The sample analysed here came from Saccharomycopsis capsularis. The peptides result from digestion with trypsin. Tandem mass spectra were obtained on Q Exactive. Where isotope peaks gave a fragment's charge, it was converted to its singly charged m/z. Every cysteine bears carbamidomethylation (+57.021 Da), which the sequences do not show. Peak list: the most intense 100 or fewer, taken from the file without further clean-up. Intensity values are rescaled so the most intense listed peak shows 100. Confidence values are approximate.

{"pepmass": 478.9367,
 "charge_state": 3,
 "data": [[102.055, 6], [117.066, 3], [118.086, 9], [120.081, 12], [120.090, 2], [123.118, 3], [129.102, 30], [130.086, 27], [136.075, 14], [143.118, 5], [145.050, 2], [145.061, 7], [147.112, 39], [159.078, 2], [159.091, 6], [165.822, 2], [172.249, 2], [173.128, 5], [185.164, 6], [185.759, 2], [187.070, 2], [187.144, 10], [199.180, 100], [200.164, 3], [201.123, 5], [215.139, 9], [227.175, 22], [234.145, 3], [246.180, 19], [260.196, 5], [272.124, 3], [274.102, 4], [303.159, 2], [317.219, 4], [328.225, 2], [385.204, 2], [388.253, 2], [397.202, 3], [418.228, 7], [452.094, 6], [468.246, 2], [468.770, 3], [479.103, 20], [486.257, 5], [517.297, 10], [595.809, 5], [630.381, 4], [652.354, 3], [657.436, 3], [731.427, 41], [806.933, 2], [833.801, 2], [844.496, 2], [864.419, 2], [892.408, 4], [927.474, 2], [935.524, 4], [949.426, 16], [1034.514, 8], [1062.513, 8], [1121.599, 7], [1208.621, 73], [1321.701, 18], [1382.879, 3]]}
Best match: ILSGEYDRLAGLK
Probability correct: 0.99
Alternatives: none
Modified residues: none; Molecular formula: C64H107N17O20; Precursor error: +0.3 ppm; Matched intensity: 61%; Source protein: NADH-ubiquinone oxidoreductase ESSS subunit (DASC09_032900, A0AAV5QLY0); Location: 223-235; Measured neutral mass: 1433.788 Da
Fragment ions: [(147.112, "y1"), (260.196, "y2"), (317.219, "y3"), (388.253, "y4"), (657.436, "y6"), (935.524, "y8"), (1121.599, "y10"), (1208.621, "y11"), (1321.701, "y12"), (227.175, "b2"), (129.102, "y1-18"), (130.086, "y1-17"), (595.809, "y11-18^2"), (652.354, "y12-18^2"), (199.180, "a2"), (117.066, "int(SG-28)"), (145.061, "int(SG)"), (159.078, "int(GE-28)"), (173.128, "int(LS-28)"), (187.070, "int(GE)"), (201.123, "int(LS)"), (274.102, "int(SGE)"), (102.055, "immonium E"), (136.075, "immonium Y")]